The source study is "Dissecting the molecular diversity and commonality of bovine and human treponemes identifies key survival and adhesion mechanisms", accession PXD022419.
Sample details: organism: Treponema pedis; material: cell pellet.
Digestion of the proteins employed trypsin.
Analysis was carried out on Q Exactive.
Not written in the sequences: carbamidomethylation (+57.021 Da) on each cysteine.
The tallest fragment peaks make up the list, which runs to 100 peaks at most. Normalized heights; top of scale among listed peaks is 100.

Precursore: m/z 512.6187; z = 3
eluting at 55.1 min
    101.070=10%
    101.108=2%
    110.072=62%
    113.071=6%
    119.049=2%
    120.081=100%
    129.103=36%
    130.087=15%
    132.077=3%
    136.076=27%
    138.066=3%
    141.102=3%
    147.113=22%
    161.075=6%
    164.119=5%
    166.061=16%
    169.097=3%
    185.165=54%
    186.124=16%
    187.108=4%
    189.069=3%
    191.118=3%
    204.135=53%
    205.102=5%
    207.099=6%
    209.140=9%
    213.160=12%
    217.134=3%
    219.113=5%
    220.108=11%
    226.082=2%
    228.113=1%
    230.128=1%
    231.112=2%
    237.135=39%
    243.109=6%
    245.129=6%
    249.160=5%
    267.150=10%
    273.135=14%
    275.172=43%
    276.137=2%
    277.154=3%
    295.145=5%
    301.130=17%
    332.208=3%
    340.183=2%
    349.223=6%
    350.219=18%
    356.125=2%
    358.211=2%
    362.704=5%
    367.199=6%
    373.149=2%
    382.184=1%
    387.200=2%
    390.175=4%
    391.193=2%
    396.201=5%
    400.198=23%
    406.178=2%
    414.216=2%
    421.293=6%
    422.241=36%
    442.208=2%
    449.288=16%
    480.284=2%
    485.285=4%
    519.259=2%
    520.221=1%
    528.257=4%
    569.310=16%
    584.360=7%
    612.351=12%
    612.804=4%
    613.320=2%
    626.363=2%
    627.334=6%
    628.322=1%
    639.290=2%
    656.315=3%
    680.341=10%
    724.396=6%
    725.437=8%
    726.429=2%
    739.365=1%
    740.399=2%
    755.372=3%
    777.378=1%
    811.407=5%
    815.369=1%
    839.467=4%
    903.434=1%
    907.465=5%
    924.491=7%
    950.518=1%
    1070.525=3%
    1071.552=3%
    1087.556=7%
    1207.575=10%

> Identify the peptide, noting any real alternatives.
VIVHYLNQFFAGK
Certainty: 98%

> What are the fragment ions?
101.070	imm Q
101.108	imm K
110.072	imm H
120.081	imm F
129.103	y1-H2O
130.087	y1-NH3
136.076	imm Y
147.113	y1
185.165	a2
186.124	y2-H2O
187.108	y2-NH3
191.118	int FA-CO
204.135	y2
209.140	int VH-CO
213.160	b2
219.113	int FA
237.135	int VH
243.109	int NQ
249.160	int YL-CO
267.150	int FF-CO
273.135	int HY-CO
275.172	y3
276.137	int QF
277.154	int YL
295.145	int FF
301.130	int HY
350.219	int IVH
390.175	int NQF
400.198	int VHY
414.216	int HYL
421.293	a4
422.241	y4
449.288	b4
519.259	int YLNQ
528.257	int HYLN
569.310	y5
584.360	a5
612.351	b5
680.341	y6-NH3
725.437	b6
811.407	y7
907.465	y8-NH3
924.491	y8
950.518	b8-NH3
1070.525	y9-NH3
1087.556	y9

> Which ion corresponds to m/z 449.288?
The peak at m/z 449.288 is assigned to b4, which represents the first 4 residues (VIVH), charge 1+.